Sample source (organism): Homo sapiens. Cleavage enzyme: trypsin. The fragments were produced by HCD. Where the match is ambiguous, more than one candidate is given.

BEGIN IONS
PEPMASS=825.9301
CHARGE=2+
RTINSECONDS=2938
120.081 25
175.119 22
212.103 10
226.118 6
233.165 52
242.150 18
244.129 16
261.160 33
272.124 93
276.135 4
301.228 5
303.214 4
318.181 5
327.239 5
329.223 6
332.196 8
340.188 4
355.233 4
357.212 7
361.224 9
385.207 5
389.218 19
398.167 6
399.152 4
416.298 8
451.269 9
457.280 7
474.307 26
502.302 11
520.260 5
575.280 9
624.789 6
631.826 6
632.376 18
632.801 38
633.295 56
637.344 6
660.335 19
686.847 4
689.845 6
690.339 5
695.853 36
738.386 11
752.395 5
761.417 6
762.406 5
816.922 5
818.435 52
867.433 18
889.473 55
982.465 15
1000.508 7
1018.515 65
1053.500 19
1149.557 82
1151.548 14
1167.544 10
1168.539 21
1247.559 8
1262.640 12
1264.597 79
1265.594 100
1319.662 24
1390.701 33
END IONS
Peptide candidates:
1) FLAGLMEAGESELKR	99%
PTMs: none; Explained intensity: 53%; Backbone bonds with an ion: 13 of 14; Species: Homo sapiens; Measured neutral mass: 1649.846 Da; Residues whose order the peaks leave open: S11-E12
Fragment assignments: y1 +R (175.119), y2 +K (303.214), y3 +L (416.298), y5 +SE (632.376), y6 +E (761.417), y7 +G (818.435), y8 +A (889.473), y9 +E (1018.515), y10 +M (1149.557), y10++ (575.280), y11 +L (1262.640), y11++ (631.826), y12 +G (1319.662), y12++ (660.335), y13 +A (1390.701), y13++ (695.853), y14++ +L (752.395), b2 +FL (261.160), b3 +A (332.196), b4 +G (389.218), b5 +L (502.302), y9-H2O (1000.508), y13-H2O++ (686.847), a2 (233.165), a4 (361.224), a5 (474.307), p-H2O++ (816.922), internal LAG (242.150), internal LAGL (355.233), immonium F (120.081)
Probable second peptide in the scan: GDVLPNADETWYLR [z=2] - b3 (272.124), b4 (385.207), y3 (451.269), y4 (637.344), y6 (867.433), y7 (982.465), y8 (1053.500), y9 (1167.544), y10 (1264.597)